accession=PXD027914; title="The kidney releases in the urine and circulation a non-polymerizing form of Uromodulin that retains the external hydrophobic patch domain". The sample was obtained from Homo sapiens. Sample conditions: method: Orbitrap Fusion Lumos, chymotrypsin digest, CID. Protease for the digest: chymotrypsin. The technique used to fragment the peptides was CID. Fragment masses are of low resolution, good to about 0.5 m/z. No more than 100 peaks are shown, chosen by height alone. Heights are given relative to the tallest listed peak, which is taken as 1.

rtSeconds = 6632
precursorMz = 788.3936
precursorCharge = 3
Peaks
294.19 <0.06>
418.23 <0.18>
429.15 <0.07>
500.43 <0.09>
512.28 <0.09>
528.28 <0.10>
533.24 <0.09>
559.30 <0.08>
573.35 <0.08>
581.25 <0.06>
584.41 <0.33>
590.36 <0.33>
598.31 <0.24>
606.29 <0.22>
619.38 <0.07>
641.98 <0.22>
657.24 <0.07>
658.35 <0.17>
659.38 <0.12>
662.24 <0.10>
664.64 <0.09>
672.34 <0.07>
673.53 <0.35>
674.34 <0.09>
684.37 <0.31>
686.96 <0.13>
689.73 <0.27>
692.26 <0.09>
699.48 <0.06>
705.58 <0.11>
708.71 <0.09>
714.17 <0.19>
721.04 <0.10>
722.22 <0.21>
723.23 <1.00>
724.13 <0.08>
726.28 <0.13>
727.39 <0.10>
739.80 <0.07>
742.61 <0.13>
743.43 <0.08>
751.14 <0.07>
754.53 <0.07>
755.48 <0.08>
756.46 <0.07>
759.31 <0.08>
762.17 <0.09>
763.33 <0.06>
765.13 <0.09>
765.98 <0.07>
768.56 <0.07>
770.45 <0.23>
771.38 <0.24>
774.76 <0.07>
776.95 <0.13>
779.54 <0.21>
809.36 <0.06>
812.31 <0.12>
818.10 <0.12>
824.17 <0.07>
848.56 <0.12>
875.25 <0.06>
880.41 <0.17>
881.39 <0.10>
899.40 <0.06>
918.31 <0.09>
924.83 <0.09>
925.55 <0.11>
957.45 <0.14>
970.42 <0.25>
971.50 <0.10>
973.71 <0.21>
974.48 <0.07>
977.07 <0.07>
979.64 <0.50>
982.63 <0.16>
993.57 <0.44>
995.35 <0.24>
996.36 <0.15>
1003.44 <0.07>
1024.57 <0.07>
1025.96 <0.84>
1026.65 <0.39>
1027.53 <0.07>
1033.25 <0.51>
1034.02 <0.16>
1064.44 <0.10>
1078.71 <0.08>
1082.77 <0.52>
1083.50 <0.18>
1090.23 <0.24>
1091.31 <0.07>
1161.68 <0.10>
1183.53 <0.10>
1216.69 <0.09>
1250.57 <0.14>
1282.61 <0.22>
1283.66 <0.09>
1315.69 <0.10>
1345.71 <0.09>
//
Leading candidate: AQVTDVDKAVAAAKDAFEN(deam)GRW
ID confidence: confident
Also possible: none found
Error: +1.5 ppm; Matched intensity: 22%; Bond coverage: 13 of 21; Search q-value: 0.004; From protein: Cytosolic 10-formyltetrahydrofolate dehydrogenase (ALDH1L1, O75891); Residues: 456-477; Stretches of unproven order: A1-Q2, A9-K14, G20-W22
Peaks accounted for: y20++ at 1082.77 | y19++ at 1033.25 | y16+++ at 584.41 | y8 at 995.35 | y20+++ at 722.22 | b19++ or y18-H2O++ at 973.71 | y3 at 418.23 | y7 at 880.41 | y18++ at 982.63 | y8 M+1 at 996.36 | b15++ at 742.61 | y15++ at 818.10 | y5 at 662.24 | y7 M+1 at 881.39 | y4 at 533.24 | y17++ at 924.83 | b8++ at 429.15 | y6 at 809.36